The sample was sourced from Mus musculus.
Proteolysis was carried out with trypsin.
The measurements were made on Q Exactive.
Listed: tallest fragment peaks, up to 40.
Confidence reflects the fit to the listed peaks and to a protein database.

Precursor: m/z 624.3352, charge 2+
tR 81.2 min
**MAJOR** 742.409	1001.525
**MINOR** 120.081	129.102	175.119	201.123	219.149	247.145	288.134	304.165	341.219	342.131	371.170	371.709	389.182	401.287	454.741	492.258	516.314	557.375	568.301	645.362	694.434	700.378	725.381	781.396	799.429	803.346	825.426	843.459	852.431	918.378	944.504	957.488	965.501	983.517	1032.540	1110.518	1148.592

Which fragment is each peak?
175.12  y1
401.29  y3
516.31  y4
645.36  y5
742.41  y6
371.71  y6^2
843.46  y7
944.50  y8
1001.53  y9
1148.59  y10
247.15  b2
304.17  b3
725.38  y6-NH3
983.52  y9-H2O
492.26  y9-H2O^2
219.15  a2
342.13  PED internal
568.30  PEDIL internal
120.08  F immonium

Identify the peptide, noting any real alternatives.
* VFGTTPEDILR (prob. 99%)

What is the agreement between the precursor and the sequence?
Since the calculated m/z is 624.3352, the error works out to +0.1 ppm.

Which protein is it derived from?
Thrombospondin-1 (Thbs1, P35441), residues 218 to 228.